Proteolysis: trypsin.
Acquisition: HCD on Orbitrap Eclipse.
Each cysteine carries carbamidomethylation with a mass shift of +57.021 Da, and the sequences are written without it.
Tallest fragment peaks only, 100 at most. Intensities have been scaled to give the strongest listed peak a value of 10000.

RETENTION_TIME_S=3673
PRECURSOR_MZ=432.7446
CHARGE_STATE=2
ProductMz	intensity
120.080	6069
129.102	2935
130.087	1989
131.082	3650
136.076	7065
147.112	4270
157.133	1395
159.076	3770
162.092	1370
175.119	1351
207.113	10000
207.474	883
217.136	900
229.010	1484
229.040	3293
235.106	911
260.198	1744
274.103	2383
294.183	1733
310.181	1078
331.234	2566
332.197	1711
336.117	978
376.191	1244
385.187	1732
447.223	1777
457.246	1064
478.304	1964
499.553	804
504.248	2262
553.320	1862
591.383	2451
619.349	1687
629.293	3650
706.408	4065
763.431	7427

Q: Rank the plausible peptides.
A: TGDLFAIK, probability 99%

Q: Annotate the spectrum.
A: 763.431 y7+ | 120.080 imm F | 147.112 y1+ | 706.408 y6+ | 159.076 b2+ | 131.082 a2+ | 129.102 y1-H2O+ | 331.234 y3+ | 591.383 y5+ | 274.103 b3+ | 130.087 y1-NH3+ | 478.304 y4+ | 447.223 internal DLFA | 260.198 y2+ | 332.197 internal LFA

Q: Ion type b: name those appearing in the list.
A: b2 and b3.

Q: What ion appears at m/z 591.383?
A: Ion: y5+. m/z: 591.383. Corresponds to the last 5 residues (LFAIK), charge 1+.